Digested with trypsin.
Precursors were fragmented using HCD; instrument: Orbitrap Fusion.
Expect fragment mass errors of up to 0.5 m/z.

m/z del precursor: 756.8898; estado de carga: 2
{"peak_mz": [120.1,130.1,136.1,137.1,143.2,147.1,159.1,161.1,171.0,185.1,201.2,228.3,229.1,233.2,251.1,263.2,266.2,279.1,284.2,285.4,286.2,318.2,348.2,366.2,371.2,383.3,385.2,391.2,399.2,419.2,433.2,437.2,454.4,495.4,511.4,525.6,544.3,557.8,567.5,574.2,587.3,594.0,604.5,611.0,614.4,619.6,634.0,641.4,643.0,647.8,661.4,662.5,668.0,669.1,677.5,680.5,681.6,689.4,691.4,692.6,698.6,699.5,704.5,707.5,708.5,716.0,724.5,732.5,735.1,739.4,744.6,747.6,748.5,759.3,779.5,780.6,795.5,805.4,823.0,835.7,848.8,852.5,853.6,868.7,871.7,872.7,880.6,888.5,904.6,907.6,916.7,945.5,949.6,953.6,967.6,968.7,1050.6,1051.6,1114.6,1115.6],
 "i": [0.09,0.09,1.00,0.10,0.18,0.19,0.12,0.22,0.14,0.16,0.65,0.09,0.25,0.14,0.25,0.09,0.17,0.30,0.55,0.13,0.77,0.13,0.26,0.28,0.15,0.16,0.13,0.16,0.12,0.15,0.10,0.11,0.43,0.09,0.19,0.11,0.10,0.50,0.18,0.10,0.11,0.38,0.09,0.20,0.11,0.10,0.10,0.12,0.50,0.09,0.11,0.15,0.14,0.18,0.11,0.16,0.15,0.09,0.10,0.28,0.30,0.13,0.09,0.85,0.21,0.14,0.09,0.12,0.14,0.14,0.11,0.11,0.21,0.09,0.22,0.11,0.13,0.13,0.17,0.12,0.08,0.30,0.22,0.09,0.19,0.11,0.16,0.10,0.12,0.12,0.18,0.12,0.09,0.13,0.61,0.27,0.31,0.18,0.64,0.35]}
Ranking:
* DIGIM(ox)DGDLLAVHK (prob. 99%)
Molecular formula: C65H109N17O22S
Theoretical neutral mass: 1511.7654 Da
Bond coverage: 12 of 13
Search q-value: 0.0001
Measured neutral mass: 1511.765 Da
Order not shown by the fragments: D1-I2
Identified fragments: 286.2 -> b3, 201.2 -> a2, 1114.6 -> y10, 967.6 -> y9, 284.2 -> y2, 557.8 -> y10(2+), 643.0 -> y12(2+), 454.4 -> y4, 1115.6 -> y10+i, 852.5 -> y8, 366.2 -> y3-NH3, 968.7 -> y9+i, 229.1 -> b2, 147.1 -> y1, 567.5 -> y5, 266.2 -> y2-H2O, 680.5 -> y6, 383.3 -> y3, 662.5 -> y6-H2O, 795.5 -> y7, 399.2 -> b4, 661.4 -> b6, 614.4 -> y11(2+), 130.1 -> y1-NH3